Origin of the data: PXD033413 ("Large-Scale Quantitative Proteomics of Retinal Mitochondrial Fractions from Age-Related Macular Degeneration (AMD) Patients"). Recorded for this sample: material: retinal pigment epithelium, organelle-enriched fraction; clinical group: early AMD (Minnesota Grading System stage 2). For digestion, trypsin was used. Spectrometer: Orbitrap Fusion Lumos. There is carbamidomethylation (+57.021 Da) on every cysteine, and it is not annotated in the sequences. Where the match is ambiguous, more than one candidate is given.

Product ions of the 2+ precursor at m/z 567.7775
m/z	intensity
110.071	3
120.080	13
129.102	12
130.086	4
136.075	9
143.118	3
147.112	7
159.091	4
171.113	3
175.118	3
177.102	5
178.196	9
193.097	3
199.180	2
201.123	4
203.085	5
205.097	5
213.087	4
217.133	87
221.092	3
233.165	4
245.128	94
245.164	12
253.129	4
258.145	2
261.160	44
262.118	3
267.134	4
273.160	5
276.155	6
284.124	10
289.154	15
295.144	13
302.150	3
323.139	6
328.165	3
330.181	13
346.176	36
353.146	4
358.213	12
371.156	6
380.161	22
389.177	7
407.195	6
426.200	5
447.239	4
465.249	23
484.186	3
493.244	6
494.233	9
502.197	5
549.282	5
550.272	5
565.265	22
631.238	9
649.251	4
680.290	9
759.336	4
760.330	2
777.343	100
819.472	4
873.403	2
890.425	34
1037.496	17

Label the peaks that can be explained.
147.112 y1+, 276.155 y2+, 407.195 y3+, 494.233 y4+, 565.265 y5+, 680.290 y6+, 777.343 y7+, 389.177 y7++, 890.425 y8+, 1037.496 y9+, 245.128 b2+, 358.213 b3+, 129.102 y1-H2O+, 130.086 y1-NH3+, 258.145 y2-H2O+, 759.336 y7-H2O+, 873.403 y8-NH3+, 217.133 a2+, 213.087 int(PD), 233.165 int(FL-CO), 261.160 int(FL), 284.124 int(PDA), 371.156 int(PDAS), 502.197 int(PDASM), 631.238 int(PDASME), 120.080 F immonium

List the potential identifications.
1) PFLPDASMEK, confident

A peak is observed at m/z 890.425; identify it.
For m/z 890.425, the assignment is y8+: the last 8 residues (LPDASMEK), charge 1+.

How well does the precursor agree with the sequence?
Using the theoretical m/z of 567.7786, one obtains an error of -2.0 ppm.